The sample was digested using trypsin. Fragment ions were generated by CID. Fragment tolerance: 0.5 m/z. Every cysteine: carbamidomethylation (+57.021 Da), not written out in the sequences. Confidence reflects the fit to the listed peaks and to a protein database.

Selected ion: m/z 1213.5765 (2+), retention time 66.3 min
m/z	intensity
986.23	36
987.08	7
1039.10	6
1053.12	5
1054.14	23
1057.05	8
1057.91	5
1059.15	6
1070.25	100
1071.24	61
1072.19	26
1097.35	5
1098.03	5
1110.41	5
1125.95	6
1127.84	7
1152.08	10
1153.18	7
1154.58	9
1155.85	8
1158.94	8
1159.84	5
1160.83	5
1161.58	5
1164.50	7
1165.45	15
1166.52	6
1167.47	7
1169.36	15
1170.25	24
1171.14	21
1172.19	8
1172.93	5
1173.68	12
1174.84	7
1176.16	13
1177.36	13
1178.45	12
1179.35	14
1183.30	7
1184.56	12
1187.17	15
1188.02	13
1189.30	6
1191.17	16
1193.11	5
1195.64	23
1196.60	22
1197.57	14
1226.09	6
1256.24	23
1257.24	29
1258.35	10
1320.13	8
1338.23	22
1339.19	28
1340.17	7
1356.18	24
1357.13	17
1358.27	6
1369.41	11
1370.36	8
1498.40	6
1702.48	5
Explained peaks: y10 1070.25, y11 1169.36, y13 1369.41, b10 1057.05, b11 1170.25, b12 1257.24, b10-H2O 1039.10, b10 M+1 1057.91, y10 M+1 1071.24, b11 M+1 1171.14, b12 M+1 1258.35, y13 M+1 1370.36
First choice: TGYTGEDGFEISVPNENAVDLAK
Est. probability: 90%
Also possible: n/a
Elemental formula: C105H160N26O40 | Error: +4.1 ppm | Explained intensity: 34% | Cleavages seen: 4 of 22 | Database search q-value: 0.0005 | Observed mass: 2425.138 Da